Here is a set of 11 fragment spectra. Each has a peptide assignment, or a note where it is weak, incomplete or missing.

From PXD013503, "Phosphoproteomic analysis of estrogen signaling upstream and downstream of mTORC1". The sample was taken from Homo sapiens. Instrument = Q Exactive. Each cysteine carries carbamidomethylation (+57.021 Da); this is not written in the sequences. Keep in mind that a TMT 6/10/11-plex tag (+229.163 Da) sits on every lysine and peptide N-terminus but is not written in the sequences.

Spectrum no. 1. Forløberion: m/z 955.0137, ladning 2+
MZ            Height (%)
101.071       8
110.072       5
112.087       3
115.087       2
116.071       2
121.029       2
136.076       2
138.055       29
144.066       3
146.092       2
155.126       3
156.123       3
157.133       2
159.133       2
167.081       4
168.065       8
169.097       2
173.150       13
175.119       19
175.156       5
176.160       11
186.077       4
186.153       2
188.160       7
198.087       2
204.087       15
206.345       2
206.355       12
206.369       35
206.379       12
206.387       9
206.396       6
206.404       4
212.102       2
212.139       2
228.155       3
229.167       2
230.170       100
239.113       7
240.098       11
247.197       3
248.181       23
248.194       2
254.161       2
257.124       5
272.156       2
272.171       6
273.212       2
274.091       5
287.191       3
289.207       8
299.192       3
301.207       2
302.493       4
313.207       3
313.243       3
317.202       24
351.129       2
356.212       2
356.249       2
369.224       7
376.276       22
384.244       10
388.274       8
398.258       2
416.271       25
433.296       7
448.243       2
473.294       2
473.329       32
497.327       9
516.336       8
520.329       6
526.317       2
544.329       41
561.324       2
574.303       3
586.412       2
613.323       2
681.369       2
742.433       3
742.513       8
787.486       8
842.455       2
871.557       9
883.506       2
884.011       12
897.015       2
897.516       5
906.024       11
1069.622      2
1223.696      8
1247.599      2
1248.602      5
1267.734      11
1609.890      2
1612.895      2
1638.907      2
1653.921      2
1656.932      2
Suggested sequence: SVQPTS[Phospho]EERIPK (confidence 0.90); SVQPT[Phospho]SEERIPK (confidence 0.05)
The fragments leave the site open.
Mods: phosphorylation on S6
Chemical formula: C74[13C]8H140N19[15N]2O28P
Residues whose order the peaks leave open: P4-T5, S6-E7
Ions assigned (best match):
101.071 → imm Q
112.087 → imm R-NH3
230.170 → cleaved tag
289.207 → a1
317.202 → b1
376.276 → y1
388.274 → a2
398.258 → b2-H2O
416.271 → b2
473.329 → y2
516.336 → a3
526.317 → b3-H2O
544.329 → b3
586.412 → y3
613.323 → b9-H3PO4++
742.433 → b5
742.513 → y4
871.557 → y5
906.024 → prec-H3PO4++
1069.622 → y7-H3PO4

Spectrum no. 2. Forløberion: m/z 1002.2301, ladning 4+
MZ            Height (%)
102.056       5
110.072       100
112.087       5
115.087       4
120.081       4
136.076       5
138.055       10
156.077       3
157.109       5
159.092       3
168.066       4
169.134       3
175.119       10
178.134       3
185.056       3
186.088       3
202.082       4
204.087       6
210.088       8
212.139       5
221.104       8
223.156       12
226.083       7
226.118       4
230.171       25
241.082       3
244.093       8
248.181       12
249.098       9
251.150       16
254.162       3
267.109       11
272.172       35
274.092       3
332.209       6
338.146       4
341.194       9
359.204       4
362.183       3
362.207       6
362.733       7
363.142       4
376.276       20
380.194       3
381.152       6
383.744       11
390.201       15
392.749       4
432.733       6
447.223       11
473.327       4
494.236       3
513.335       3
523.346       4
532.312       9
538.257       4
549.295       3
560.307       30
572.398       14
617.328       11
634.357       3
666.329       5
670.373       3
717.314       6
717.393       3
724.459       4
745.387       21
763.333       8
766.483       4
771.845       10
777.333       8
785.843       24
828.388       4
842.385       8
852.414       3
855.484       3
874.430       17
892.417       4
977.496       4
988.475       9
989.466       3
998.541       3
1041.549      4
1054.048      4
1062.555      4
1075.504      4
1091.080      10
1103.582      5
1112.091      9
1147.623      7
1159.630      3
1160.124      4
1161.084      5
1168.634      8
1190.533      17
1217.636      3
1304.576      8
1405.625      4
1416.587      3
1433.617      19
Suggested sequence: none found

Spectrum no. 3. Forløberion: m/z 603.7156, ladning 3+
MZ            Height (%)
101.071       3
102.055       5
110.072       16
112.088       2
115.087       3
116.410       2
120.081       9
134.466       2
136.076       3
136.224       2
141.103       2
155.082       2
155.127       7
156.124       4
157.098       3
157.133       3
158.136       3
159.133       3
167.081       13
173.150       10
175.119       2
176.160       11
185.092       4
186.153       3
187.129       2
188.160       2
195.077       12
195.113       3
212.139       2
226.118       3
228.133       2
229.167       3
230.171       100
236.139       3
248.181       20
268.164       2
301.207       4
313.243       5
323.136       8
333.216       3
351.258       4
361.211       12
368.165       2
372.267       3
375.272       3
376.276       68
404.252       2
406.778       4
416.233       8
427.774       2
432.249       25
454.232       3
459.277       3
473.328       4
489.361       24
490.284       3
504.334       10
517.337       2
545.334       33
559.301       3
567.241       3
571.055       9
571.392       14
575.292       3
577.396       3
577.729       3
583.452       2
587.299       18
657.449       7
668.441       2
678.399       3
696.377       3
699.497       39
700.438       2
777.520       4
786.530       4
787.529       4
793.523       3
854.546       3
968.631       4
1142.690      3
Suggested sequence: KRS[Phospho]LSPLIK (confidence 0.85); KRSLS[Phospho]PLIK (confidence 0.15)
The fragments leave the site open.
Mods: phosphorylation on S3
Chemical formula: C71[13C]12H149N17[15N]3O21P
Residues whose order the peaks leave open: K1-R2, S3-L4, P6-L7
Ions assigned (best match):
112.088 → imm R-NH3
230.171 → cleaved tag
372.267 → b2++
376.276 → y1
406.778 → b3-H3PO4++
489.361 → y2
571.055 → prec-H3PO4+++
571.392 → prec-H3PO4+++ iso1
668.441 → b8-H3PO4++
699.497 → y4
786.530 → y5
968.631 → y7-H3PO4

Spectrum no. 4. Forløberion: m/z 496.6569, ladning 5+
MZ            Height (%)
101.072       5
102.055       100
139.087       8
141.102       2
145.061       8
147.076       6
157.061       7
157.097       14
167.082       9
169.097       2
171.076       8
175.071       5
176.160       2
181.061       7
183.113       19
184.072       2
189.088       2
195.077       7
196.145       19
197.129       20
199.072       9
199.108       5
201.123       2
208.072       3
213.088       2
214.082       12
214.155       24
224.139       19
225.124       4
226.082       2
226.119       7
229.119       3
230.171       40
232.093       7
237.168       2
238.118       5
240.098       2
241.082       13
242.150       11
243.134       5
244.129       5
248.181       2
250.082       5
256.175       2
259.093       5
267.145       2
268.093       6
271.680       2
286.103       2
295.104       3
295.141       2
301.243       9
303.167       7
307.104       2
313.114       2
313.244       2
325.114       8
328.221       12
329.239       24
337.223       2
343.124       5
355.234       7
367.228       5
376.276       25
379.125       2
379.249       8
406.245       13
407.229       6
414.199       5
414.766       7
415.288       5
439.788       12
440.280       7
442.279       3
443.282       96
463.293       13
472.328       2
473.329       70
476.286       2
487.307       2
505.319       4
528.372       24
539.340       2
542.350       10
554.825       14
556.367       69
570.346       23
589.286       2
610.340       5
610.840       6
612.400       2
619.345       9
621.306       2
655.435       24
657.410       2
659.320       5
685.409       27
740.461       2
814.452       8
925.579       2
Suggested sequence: VNLEESSGVENS[Phospho]PAGARPK (confidence 0.95)
Mods: phosphorylation on S12
Chemical formula: C96[13C]8H174N27[15N]2O38P
Residues whose order the peaks leave open: S6-S12, G15-R17
Ions assigned:
102.055 → imm E
141.102 → int. PA-CO
145.061 → int. SG
147.076 → int. SS-CO
157.061 → int. SS-H2O
157.097 → int. GV
169.097 → int. PA
175.071 → int. SS
201.123 → int. VE-CO
214.082 → int. SSG-H2O
225.124 → int. LE-H2O
226.119 → int. PAG
229.119 → int. VE
230.171 → cleaved tag
232.093 → int. SSG
237.168 → y2++
241.082 → int. EE-H2O
243.134 → int. LE
244.129 → int. SGV
259.093 → int. EE
301.243 → a1
329.239 → b1
376.276 → y1
379.249 → y5++
414.766 → y6++
415.288 → a2
443.282 → b2
463.293 → y7++
473.329 → y2
528.372 → a3
539.340 → b3-NH3
554.825 → y9-H3PO4++
556.367 → b3
612.400 → y3-NH3
619.345 → y10-H3PO4++
657.410 → a4
685.409 → b4
740.461 → y5-NH3
814.452 → b5
925.579 → y7

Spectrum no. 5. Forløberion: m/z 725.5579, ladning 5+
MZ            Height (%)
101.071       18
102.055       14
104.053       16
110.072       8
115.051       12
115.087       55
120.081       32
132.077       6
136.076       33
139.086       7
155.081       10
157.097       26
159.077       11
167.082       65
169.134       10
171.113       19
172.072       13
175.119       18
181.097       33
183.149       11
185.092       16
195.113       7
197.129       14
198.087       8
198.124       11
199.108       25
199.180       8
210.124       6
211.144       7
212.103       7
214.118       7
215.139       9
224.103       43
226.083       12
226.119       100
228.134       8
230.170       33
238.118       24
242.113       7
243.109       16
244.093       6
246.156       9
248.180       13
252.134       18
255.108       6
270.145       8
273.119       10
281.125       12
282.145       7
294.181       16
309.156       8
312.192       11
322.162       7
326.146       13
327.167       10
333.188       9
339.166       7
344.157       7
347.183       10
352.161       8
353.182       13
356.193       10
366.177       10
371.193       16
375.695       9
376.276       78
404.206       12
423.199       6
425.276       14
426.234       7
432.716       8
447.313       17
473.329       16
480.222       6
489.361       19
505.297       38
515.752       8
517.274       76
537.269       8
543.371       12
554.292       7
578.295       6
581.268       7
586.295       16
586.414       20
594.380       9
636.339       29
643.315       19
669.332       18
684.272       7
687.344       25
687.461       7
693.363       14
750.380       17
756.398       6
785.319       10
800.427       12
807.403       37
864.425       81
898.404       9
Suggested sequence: unassigned

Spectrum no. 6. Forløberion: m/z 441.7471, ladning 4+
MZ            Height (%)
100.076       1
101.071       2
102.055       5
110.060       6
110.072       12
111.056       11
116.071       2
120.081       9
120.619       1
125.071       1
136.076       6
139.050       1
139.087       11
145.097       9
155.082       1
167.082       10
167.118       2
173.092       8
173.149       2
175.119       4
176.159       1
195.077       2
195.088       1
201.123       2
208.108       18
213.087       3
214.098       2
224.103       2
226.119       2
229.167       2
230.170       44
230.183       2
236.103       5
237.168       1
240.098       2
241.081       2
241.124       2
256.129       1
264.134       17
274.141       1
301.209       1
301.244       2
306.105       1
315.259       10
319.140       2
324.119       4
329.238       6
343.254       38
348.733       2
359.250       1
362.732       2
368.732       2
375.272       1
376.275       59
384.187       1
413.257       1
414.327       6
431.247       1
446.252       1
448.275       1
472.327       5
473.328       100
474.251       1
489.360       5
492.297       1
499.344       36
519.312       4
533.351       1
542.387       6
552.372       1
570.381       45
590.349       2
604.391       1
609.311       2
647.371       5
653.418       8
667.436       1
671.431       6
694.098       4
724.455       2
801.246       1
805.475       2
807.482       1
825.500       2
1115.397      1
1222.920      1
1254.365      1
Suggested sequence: LVGATATSS[Phospho]PPPK (confidence 0.75); LVGAT[Phospho]ATSSPPPK (confidence 0.10); LVGATAT[Phospho]SSPPPK (confidence 0.10)
The fragments leave the site open.
Ions assigned (best match):
145.097 → int. AT-CO
155.082 → int. AT-H2O
173.092 → int. AT
230.170 → cleaved tag
237.168 → y2++
256.129 → int. TAT-H2O
274.141 → int. TAT
315.259 → a1
343.254 → b1
359.250 → y1-NH3
368.732 → y5-H3PO4++
376.275 → y1
414.327 → a2
473.328 → y2
499.344 → b3
542.387 → a4
552.372 → b4-H2O
570.381 → b4
653.418 → b5-H2O
667.436 → y4
671.431 → b5
724.455 → b6-H2O
825.500 → b7-H2O

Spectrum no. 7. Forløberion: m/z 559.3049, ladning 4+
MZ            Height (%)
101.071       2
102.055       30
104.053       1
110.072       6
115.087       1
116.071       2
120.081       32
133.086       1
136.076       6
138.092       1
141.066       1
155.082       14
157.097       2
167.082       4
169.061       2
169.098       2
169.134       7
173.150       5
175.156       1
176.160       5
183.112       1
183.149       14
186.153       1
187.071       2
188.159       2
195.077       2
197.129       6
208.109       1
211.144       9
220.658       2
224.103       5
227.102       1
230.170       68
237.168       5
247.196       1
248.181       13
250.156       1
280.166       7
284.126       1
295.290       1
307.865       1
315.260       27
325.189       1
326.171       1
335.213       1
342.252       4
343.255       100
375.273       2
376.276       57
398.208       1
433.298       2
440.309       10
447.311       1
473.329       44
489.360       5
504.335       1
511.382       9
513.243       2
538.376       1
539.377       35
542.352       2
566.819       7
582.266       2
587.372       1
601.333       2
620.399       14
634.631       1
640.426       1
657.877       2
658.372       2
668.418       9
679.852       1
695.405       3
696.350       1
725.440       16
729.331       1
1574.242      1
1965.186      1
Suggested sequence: IPVEGPLS[Phospho]PSRGDFPK (confidence 0.98)
Mods: phosphorylation on S8
Chemical formula: C93[13C]8H163N22[15N]2O30P
Residues whose order the peaks leave open: P6-S8, P9-D13
Ions assigned:
102.055 → imm E
120.081 → imm F
155.082 → int. GP
169.061 → int. EG-H2O
169.134 → int. PV-CO
183.149 → int. PL-CO
187.071 → int. EG
197.129 → int. PV
211.144 → int. PL
230.170 → cleaved tag
237.168 → y2++
284.126 → int. EGP
315.260 → a1
326.171 → int. PVE
343.255 → b1
376.276 → y1
440.309 → b2
473.329 → y2
511.382 → a3
513.243 → int. PSRGD
539.377 → b3
566.819 → y8++
601.333 → y9-H3PO4++
620.399 → y3
640.426 → a4
657.877 → y10-H3PO4++
658.372 → y10-H3PO4++ iso1
668.418 → b4
725.440 → b5

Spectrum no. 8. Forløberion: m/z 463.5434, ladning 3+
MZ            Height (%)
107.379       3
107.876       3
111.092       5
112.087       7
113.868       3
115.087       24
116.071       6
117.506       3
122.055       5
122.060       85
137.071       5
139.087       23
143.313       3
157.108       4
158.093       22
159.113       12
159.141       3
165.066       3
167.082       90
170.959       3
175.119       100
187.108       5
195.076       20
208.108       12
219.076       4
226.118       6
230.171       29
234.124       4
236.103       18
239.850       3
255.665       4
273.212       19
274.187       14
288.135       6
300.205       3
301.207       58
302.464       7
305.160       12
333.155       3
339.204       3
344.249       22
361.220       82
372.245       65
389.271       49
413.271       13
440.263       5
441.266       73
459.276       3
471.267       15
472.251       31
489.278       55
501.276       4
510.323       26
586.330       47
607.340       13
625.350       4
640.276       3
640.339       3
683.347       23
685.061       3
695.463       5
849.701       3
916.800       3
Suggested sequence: AAS[Phospho]PS[Phospho]PQSVR (confidence 0.99)
Mods: phosphorylation on S3 and phosphorylation on S5
Chemical formula: C49[13C]4H92N15[15N]O23P2
Residues whose order the peaks leave open: S3-S5
Ions assigned:
112.087 → imm R-NH3
157.108 → y1-H2O
158.093 → y1-NH3
159.113 → int. SV-CO
175.119 → y1
187.108 → int. SV
226.118 → int. PQ
230.171 → cleaved tag
273.212 → a1
274.187 → y2
301.207 → b1
344.249 → a2
361.220 → y3
372.245 → b2
441.266 → b3-H3PO4
471.267 → y4-H2O
472.251 → y4-NH3
489.278 → y4
586.330 → y5

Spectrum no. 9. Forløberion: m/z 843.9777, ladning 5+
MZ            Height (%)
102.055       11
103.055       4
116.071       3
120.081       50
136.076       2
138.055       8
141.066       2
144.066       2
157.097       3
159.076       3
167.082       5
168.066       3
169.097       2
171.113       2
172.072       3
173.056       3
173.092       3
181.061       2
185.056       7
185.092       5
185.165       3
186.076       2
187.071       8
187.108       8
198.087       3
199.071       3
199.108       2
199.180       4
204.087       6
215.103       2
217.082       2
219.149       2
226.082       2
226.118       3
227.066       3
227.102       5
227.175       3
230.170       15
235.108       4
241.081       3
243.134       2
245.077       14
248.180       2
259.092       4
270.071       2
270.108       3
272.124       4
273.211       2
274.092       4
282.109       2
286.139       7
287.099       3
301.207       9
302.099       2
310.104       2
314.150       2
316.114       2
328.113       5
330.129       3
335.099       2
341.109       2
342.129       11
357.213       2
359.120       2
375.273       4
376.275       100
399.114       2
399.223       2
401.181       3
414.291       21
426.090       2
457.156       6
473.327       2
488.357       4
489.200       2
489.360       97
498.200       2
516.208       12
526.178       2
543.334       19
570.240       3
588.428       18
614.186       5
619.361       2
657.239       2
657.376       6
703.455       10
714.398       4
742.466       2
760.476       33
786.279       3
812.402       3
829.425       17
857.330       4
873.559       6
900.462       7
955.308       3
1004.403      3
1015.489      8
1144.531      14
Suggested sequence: no confident match

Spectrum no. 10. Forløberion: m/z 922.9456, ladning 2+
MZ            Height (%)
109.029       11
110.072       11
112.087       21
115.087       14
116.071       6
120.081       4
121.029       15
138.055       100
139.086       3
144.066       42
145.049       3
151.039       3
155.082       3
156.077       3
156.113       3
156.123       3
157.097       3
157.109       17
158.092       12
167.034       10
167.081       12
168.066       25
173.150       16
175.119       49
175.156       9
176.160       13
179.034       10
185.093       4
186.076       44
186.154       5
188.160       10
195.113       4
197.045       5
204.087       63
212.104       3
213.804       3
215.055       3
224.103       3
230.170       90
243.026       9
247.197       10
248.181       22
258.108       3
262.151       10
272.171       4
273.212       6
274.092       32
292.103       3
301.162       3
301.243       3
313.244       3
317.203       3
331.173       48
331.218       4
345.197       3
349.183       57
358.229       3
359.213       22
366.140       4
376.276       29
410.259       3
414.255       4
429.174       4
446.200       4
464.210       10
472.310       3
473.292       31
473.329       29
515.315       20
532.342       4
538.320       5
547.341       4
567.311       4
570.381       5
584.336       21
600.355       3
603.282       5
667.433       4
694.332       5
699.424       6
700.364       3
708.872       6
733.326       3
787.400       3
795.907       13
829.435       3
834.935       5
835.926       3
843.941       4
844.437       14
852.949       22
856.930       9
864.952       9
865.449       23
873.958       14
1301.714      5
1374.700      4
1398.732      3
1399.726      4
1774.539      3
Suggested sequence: ERSPGRLFEDS[Phospho]SR (confidence 0.65); ERSPGRLFEDSS[Phospho]R (confidence 0.15); ERS[Phospho]PGRLFEDSSR (confidence 0.15)
The fragments leave the site open.
Ions assigned (best match):
112.087 → imm R-NH3
120.081 → imm F
157.109 → y1-H2O
158.092 → y1-NH3
175.119 → y1
230.170 → cleaved tag
262.151 → y2
331.173 → y3-H3PO4
331.218 → a1
359.213 → b1
446.200 → y4-H3PO4
515.315 → b2
584.336 → b3-H2O
700.364 → b10-NH3++
708.872 → b10++
873.958 → prec-H3PO4++
1301.714 → b9
1398.732 → b10-H2O
1399.726 → b10-NH3

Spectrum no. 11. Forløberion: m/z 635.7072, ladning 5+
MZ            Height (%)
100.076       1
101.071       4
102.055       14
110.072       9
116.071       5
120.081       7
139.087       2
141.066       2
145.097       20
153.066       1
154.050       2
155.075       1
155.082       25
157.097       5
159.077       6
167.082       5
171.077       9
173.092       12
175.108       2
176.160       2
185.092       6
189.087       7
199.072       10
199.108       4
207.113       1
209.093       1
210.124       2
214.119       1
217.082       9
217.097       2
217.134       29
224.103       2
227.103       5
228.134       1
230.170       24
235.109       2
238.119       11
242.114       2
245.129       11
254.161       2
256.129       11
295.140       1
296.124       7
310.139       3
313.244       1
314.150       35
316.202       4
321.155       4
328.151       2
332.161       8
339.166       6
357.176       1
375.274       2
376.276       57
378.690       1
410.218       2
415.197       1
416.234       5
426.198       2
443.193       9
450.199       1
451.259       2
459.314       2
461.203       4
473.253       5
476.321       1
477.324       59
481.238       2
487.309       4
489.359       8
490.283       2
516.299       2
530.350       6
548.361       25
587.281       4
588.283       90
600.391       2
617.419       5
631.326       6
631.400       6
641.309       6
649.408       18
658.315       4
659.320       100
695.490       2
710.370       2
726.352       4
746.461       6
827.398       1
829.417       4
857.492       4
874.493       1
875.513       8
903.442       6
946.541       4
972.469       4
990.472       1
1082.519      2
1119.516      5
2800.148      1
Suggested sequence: none found